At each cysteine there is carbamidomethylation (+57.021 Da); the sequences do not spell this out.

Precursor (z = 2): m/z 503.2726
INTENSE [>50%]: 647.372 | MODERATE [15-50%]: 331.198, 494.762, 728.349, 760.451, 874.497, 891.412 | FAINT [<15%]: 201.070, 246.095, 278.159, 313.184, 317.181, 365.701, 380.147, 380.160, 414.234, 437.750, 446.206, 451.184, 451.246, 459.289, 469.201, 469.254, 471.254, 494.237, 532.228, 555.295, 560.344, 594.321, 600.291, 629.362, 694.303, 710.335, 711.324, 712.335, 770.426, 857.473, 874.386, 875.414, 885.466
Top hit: MNISTKPSK - confident, 99%
Modifications: none | Molecular formula: C42H76N12O14S | Monoisotopic mass: 1004.5325 Da | Share of listed intensity explained: 61% | Cleavages seen: 6 of 8 | Measured neutral mass: 1004.531 Da | Order taken from the database: P7-K9
Peak assignments: {"y3": 331.20, "y4": 459.29, "y5": 560.34, "y6": 647.37, "y7": 760.45, "y8": 874.50, "y8 2+": 437.75, "b2": 246.10, "b4": 446.21, "y3-H2O": 313.18, "y6-H2O": 629.36, "y8-NH3": 857.47, "prec-NH3 2+": 494.76, "internal STK": 317.18, "internal STKP": 414.23}
Looks chimeric with: IYQMHANK, 2+, precursor 502.75. Ions: y4 469.25, y5 600.29, y6 728.35, y7 891.41

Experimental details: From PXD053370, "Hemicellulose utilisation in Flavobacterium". Organism(s): Flavobacterium sp. F52. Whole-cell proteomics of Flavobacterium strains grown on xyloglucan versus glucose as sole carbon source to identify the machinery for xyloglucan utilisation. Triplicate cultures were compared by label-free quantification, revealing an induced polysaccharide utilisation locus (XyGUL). The digest was prepared with trypsin. The mass spectrometer used for acquisition was Orbitrap Fusion.